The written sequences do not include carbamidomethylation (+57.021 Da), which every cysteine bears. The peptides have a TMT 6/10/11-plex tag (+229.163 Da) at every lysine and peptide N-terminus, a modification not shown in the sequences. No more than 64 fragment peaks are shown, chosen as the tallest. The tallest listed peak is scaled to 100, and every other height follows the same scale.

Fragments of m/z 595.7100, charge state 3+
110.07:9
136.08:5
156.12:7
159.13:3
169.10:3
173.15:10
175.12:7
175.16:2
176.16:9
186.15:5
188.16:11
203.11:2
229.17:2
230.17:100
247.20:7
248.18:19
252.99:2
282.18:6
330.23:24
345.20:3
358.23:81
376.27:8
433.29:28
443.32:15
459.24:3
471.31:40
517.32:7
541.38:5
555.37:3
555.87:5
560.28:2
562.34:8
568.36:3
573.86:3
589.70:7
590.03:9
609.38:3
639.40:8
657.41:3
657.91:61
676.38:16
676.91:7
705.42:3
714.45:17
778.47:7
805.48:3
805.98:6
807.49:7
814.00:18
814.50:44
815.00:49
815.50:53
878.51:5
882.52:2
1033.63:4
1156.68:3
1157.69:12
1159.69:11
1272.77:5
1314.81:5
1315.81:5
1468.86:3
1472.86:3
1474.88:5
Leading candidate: QLPAIKNEGK
Match confidence: secure
Mods: only the fixed ones
Elemental formula: C72[13C]12H144N17[15N]3O21
Calculated mass: 1784.1129 Da
Mass error: -2.6 ppm
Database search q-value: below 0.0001
Source protein: Poly [ADP-ribose] polymerase 1 (Parp1, P11103)
Taxon: Mus musculus
Neutral mass: 1784.108 Da
Assignments: 230.17 = cleaved tag, 358.23 = b1, 657.91 = y8 2+, 471.31 = b2, 433.29 = y2, 330.23 = a1, 714.45 = y9 2+, 676.38 = y4, 443.32 = a2, 590.03 = precursor-NH3 3+, 562.34 = y3, 376.27 = y1, 639.40 = b4, 517.32 = y5 2+, 676.91 = b8 2+, 589.70 = precursor-H2O 3+, 282.18 = int(LPA), 1315.81 = y8 isotope, 1314.81 = y8, 1033.63 = y5, 573.86 = y6 2+, 568.36 = b3, 555.37 = b6 2+, 169.10 = int(PA), 705.42 = b9 2+, 609.38 = y7 2+, 882.52 = int(PAIKNE)

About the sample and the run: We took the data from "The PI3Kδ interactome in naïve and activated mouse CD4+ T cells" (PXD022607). The sample derives from Mus musculus. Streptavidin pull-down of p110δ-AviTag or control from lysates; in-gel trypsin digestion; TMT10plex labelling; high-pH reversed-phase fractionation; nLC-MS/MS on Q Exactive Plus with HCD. Conditions of this sample: material: CD4+ T cell blasts; extract: streptavidin affinity purification; mixed: p110δ-AviTag vs control pull-down, unstimulated vs TCR-stimulated. Cleaved with trypsin. Acquisition details: instrument Q Exactive Plus, fragmentation HCD.